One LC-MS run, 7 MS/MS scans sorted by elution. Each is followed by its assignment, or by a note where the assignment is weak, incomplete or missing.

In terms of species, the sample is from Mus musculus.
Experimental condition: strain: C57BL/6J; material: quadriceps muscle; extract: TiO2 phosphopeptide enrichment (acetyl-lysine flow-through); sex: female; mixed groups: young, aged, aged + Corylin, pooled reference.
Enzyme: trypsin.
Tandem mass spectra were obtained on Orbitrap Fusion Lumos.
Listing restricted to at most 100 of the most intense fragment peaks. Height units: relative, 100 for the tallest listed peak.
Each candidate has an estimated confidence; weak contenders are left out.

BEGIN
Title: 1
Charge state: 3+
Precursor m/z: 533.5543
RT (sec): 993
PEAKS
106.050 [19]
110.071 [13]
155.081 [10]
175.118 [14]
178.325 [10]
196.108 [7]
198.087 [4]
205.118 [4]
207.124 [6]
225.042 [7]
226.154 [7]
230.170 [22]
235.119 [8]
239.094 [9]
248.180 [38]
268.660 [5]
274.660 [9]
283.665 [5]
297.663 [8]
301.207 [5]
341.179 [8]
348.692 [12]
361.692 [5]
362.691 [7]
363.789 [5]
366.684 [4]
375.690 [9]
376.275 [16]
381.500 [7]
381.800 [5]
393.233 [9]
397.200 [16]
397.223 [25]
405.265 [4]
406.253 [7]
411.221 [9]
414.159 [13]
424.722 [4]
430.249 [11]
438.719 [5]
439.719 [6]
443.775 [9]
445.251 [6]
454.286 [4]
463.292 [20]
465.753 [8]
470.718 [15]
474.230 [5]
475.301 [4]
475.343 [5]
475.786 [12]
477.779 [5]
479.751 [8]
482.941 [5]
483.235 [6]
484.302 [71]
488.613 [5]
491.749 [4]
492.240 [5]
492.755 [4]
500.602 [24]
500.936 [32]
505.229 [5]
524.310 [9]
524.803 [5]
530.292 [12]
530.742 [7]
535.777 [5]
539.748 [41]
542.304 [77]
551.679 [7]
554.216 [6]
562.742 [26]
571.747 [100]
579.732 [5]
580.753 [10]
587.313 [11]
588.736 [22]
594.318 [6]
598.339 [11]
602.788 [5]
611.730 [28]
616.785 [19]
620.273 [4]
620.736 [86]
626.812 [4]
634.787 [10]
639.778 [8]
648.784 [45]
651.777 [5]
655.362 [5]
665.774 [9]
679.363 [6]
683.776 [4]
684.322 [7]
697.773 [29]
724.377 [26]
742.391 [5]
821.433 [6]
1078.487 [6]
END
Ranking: {"[TMT6plex]-YHGHS[Phospho]M[Oxidation]SDPGVS": "almost certain"}
Molecular formula: C61[13C]4H97N17[15N]O25PS
Calculated monoisotopic mass: 1597.6435 Da
Taxon: Mus musculus
Labelled peaks: 106.050 = y1; 110.071 = imm H; 205.118 = y2; 230.170 = cleaved tag; 341.179 = y4-H2O; 362.691 = b4++; 393.233 = b1; 397.200 = b5-H3PO4++; 470.718 = b6-H3PO4++; 530.292 = b2; 554.216 = b7-H2O++; 571.747 = b8-H3PO4++; 587.313 = b3; 611.730 = b8-H2O++; 620.273 = b9-H3PO4++; 620.736 = b8++; 648.784 = b10-H3PO4++; 697.773 = b10++; 724.377 = b4

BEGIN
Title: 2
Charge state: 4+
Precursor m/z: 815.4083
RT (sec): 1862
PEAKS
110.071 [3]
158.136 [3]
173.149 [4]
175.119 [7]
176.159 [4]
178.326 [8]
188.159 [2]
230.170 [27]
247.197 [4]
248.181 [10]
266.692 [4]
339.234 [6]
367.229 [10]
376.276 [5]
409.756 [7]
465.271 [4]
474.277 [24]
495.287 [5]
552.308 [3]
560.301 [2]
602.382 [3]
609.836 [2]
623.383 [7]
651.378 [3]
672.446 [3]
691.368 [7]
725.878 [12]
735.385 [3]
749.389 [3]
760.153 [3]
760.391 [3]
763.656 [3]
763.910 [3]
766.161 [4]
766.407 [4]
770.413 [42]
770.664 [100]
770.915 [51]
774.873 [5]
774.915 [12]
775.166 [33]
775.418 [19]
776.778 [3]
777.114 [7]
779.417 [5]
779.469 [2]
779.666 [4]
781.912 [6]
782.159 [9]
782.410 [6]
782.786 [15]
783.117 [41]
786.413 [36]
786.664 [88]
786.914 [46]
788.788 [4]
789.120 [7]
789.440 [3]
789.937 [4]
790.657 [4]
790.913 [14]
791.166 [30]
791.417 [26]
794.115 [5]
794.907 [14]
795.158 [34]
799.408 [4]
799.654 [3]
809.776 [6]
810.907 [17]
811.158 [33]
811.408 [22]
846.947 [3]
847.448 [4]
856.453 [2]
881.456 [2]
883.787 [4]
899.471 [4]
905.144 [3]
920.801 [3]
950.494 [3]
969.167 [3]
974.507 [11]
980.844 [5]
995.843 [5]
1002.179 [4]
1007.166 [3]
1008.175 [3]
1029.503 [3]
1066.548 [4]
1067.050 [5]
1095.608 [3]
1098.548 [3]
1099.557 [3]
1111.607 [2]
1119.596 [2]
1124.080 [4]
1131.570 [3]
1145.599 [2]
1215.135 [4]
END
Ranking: {"[TMT6plex]-HQGVMVGMGQK[TMT6plex]DC[Methylthio]YVGDEAQSK[TMT6plex]R as its M+2 isotope": "about even", "[TMT6plex]-HQGVMVGMGQ[Deamidated]K[TMT6plex]DC[Methylthio]YVGDEAQSK[TMT6plex]R as its M+1 isotope": "less likely"}
Taxon: Mus musculus
Labelled peaks (first sequence): 110.071 = imm H; 175.119 = y1; 230.170 = cleaved tag; 266.692 = y2++; 339.234 = a1; 367.229 = b1; 409.756 = y5++; 465.271 = y6-H2O++; 474.277 = y6++; 495.287 = b2; 552.308 = b3; 560.301 = y8++; 602.382 = y3-NH3; 609.836 = y9++; 623.383 = a4; 651.378 = b4; 691.368 = y10++; 1119.596 = y8

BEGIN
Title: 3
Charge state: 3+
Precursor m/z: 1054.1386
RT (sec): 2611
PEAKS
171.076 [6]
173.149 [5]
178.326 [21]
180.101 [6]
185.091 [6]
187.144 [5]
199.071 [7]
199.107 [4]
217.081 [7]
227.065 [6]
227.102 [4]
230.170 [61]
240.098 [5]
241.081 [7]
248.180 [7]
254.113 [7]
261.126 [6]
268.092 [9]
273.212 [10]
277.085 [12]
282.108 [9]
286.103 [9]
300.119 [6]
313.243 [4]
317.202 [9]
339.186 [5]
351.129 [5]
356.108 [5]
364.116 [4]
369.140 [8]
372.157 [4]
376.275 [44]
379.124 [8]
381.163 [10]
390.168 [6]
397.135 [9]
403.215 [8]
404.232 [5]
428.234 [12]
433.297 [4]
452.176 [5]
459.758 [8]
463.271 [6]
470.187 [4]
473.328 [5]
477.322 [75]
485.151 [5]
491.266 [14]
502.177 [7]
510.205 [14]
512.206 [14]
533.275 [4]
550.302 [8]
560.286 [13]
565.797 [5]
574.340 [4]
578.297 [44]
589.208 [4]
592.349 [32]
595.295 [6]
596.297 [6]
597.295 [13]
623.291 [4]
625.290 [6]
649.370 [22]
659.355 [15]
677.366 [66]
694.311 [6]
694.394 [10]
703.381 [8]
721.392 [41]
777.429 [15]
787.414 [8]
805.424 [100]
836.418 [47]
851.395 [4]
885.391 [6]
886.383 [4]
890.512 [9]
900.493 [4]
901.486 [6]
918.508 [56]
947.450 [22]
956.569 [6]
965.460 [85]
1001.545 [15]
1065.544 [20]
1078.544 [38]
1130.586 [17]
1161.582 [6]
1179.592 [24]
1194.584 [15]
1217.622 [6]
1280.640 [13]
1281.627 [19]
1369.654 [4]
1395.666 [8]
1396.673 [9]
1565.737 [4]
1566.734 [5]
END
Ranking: {"[TMT6plex]-SSSSVQLM[Oxidation]ESSES[Phospho]TN[Deamidated]TTIEDEDTK[TMT6plex]": "more likely than not"}
Labelled peaks: 199.071 = int. ES-H2O; 217.081 = int. ES; 230.170 = cleaved tag; 261.126 = int. LM[Oxidation]; 277.085 = int. M[Oxidation]E; 317.202 = b1; 364.116 = int. M[Oxidation]ES; 372.157 = int. LM[Oxidation]E-H2O; 376.275 = y1; 390.168 = int. LM[Oxidation]E; 404.232 = b2; 463.271 = a3; 477.322 = y2; 491.266 = b3; 550.302 = a4; 560.286 = b4-H2O; 574.340 = y3-H2O; 578.297 = b4; 592.349 = y3; 649.370 = a5; 659.355 = b5-H2O; 677.366 = b5; 703.381 = y4-H2O; 721.392 = y4; 777.429 = a6; 787.414 = b6-H2O; 805.424 = b6; 836.418 = y5; 890.512 = a7; 900.493 = b7-H2O; 901.486 = b7-NH3; 918.508 = b7; 947.450 = y6-H2O; 965.460 = y6; 1001.545 = b8-CH4SO; 1065.544 = b8; 1078.544 = y7; 1130.586 = b9-CH4SO; 1161.582 = y8-H2O; 1179.592 = y8; 1194.584 = b9; 1217.622 = b10-CH4SO; 1280.640 = y9; 1281.627 = b10; 1395.666 = y10; 1396.673 = y10 13C; 1565.737 = y12-H3PO4; 1566.734 = y12-H3PO4 13C

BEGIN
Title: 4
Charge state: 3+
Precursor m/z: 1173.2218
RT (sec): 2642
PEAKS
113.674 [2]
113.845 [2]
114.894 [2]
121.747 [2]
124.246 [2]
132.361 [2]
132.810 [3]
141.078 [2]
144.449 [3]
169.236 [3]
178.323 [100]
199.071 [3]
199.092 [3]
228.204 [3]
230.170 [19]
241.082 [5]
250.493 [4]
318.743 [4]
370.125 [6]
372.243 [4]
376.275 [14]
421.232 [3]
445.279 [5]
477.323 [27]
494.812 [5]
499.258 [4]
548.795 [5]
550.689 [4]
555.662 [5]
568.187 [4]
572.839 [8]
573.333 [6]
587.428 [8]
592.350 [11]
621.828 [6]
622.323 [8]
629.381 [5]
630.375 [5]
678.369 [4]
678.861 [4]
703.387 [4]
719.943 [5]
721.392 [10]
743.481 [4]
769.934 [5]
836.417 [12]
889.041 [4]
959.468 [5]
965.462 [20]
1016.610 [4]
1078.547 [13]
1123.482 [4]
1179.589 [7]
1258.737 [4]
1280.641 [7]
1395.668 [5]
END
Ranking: {"[TMT6plex]-K[TMT6plex]S[Phospho]SSSVQLM[Oxidation]ESSESTN[Deamidated]TTIEDEDTK[TMT6plex]": "more likely than not", "[TMT6plex]-K[TMT6plex]SS[Phospho]SSVQLM[Oxidation]ESSESTNTTIEDEDTK[TMT6plex] as its M+1 isotope": "less likely"}
Taxon: Mus musculus
Labelled peaks (first sequence): 230.170 = cleaved tag; 372.243 = b3-H3PO4++; 376.275 = y1; 421.232 = b3++; 477.323 = y2; 499.258 = b5-H2O++; 548.795 = b6-H2O++; 572.839 = b7-H3PO4++; 587.428 = b1; 592.350 = y3; 621.828 = b7++; 629.381 = b8-H3PO4++; 678.369 = b8++; 703.387 = y4-H2O; 721.392 = y4; 743.481 = b3-H3PO4; 836.417 = y5; 965.462 = y6; 1016.610 = b6-H3PO4; 1078.547 = y7; 1179.589 = y8; 1280.641 = y9; 1395.668 = y10

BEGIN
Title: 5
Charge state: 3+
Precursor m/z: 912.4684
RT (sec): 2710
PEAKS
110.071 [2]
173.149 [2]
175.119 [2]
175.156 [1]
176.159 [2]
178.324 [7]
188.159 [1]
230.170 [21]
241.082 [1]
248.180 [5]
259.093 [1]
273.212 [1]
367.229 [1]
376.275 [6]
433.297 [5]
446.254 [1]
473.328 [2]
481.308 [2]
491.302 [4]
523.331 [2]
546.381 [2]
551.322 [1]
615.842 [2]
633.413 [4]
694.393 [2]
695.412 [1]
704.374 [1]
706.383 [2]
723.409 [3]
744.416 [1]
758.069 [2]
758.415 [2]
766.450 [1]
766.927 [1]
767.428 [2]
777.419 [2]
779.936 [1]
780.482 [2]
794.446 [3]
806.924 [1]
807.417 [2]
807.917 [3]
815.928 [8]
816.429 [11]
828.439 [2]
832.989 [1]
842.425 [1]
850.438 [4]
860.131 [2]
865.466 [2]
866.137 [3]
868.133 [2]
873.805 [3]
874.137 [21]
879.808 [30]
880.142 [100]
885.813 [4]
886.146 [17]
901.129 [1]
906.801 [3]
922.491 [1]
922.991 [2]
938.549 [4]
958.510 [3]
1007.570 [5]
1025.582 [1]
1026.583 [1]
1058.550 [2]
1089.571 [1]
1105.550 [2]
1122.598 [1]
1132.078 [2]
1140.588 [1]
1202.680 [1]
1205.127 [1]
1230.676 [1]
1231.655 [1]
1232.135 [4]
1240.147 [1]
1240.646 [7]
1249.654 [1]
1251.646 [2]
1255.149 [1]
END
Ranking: {"[TMT6plex]-HRAEAPPLQ[Deamidated]REDS[Phospho]GTFSLGK[TMT6plex]": "highly likely"}
Molecular formula: C110[13C]8H190N31[15N]2O39P
Calculated monoisotopic mass: 2734.3845 Da
Taxon: Mus musculus
Labelled peaks: 110.071 = imm H; 230.170 = cleaved tag; 367.229 = b1; 376.275 = y1; 433.297 = y2; 446.254 = b6++; 523.331 = b2; 546.381 = y3; 551.322 = b8++; 615.842 = b9++; 633.413 = y4; 695.412 = a4; 704.374 = y11-H3PO4++; 706.383 = b4-NH3; 723.409 = b4; 758.415 = b11++; 766.450 = a5; 777.419 = b5-NH3; 780.482 = y5; 794.446 = b5; 806.924 = b12-H2O++; 807.417 = b12-NH3++; 807.917 = b12-NH3++ 13C; 815.928 = b12++; 816.429 = b12++ 13C; 850.438 = b13-H3PO4++; 879.808 = parent-H3PO4+++; 906.801 = parent-NH3+++; 922.491 = y15-H3PO4++; 922.991 = y15-H3PO4++ 13C; 938.549 = y7; 1007.570 = y8-H3PO4; 1105.550 = y8; 1122.598 = y9-H3PO4; 1202.680 = a9; 1230.676 = b9; 1251.646 = y10-H3PO4

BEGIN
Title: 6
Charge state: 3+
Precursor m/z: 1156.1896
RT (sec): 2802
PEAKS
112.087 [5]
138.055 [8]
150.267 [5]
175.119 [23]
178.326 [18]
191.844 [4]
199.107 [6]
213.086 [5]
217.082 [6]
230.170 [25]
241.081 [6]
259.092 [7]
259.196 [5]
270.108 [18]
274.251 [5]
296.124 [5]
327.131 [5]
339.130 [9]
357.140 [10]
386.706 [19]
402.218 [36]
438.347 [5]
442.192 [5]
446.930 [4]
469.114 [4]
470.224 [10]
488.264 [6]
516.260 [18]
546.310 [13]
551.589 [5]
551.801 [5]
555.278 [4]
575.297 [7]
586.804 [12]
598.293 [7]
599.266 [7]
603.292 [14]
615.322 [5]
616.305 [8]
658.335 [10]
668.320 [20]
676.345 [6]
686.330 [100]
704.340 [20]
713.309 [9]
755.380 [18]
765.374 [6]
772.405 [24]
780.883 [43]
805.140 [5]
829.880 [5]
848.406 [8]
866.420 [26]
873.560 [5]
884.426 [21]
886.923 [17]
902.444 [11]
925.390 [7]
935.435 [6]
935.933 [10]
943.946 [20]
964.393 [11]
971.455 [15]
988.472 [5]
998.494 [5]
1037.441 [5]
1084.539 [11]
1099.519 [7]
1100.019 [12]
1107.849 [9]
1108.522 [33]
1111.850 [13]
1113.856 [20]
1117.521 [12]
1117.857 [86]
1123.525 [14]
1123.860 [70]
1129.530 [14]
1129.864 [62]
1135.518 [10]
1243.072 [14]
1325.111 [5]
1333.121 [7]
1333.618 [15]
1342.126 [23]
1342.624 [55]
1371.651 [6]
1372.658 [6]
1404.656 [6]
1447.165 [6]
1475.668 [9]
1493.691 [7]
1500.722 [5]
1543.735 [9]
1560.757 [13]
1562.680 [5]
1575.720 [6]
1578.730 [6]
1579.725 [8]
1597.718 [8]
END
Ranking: {"[TMT6plex]-GDGGSTPTPGDS[Phospho]LQNPDTASEALSEPESQRR as its M+1 isotope": "less likely", "[TMT6plex]-GDGGSTPT[Phospho]PGDSLQNPDTASEALSEPESQRR as its M+1 isotope": "less likely", "[TMT6plex]-GDGGSTPTPGDS[Phospho]LQ[Deamidated]NPDTASEALSEPESQRR": "less likely", "[TMT6plex]-GDGGSTPTPGDS[Phospho]LQN[Deamidated]PDTASEALSEPESQRR": "less likely"}
Taxon: Mus musculus
Labelled peaks (first sequence): 112.087 = imm R-NH3; 175.119 = y1; 230.170 = cleaved tag; 259.196 = a1; 270.108 = int. PGD; 327.131 = int. NPD; 386.706 = y6++; 402.218 = b2; 442.192 = int. PESQ; 488.264 = a4; 516.260 = b4; 546.310 = y4; 575.297 = a5; 586.804 = y10++; 598.293 = int. PESQR; 603.292 = b5; 676.345 = a6; 686.330 = b6-H2O; 704.340 = b6; 755.380 = y6-NH3; 772.405 = y6; 780.883 = y14++; 829.880 = y15-NH3++; 884.426 = b8-H2O; 886.923 = y16++; 902.444 = b8; 935.435 = y17-NH3++; 935.933 = y17-NH3++ 13C; 943.946 = y17++; 971.455 = y8-NH3; 988.472 = y8; 1084.539 = y9-NH3; 1371.651 = y12-NH3; 1372.658 = y12-NH3 13C; 1475.668 = y27++; 1543.735 = y14-NH3; 1560.757 = y14

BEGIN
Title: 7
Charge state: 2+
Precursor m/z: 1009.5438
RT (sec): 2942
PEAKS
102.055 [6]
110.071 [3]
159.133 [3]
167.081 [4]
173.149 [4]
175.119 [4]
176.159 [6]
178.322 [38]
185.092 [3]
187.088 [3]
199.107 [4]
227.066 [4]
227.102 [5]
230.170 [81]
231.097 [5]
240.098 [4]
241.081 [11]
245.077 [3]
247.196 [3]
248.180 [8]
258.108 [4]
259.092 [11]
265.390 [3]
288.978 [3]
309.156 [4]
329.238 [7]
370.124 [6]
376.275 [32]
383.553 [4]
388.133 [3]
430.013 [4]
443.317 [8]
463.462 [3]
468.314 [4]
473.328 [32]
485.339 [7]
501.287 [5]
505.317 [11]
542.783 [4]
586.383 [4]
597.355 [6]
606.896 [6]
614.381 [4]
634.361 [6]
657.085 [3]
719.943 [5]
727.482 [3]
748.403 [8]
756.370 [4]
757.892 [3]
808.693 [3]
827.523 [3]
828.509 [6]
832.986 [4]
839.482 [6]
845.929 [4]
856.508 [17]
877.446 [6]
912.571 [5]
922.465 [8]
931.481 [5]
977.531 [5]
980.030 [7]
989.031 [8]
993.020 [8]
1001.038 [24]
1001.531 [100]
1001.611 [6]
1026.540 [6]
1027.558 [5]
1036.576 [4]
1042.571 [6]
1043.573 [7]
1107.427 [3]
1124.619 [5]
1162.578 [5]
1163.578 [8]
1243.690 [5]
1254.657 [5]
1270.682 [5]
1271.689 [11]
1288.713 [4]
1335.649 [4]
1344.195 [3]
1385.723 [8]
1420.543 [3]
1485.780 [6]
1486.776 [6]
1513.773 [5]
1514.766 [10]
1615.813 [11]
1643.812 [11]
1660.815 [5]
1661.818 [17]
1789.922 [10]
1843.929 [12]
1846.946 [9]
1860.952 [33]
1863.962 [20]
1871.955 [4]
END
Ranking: {"[TMT6plex]-VRELEGEVENEQ[Deamidated]K[TMT6plex]": "almost certain"}
Molecular formula: C80[13C]8H146N20[15N]2O31
Calculated monoisotopic mass: 2017.0733 Da
Labelled peaks: 102.055 = imm E; 230.170 = cleaved tag; 329.238 = b1; 376.275 = y1; 468.314 = b2-NH3; 485.339 = b2; 505.317 = y2; 586.383 = a3; 597.355 = b3-NH3; 614.381 = b3; 634.361 = y3; 748.403 = y4; 828.509 = a5; 839.482 = b5-NH3; 856.508 = b5; 877.446 = y5; 1001.038 = parent-NH3++; 1042.571 = b7; 1043.573 = b7 13C; 1124.619 = b8-NH3; 1162.578 = y8; 1270.682 = b9; 1485.780 = a11; 1486.776 = a11 13C; 1513.773 = b11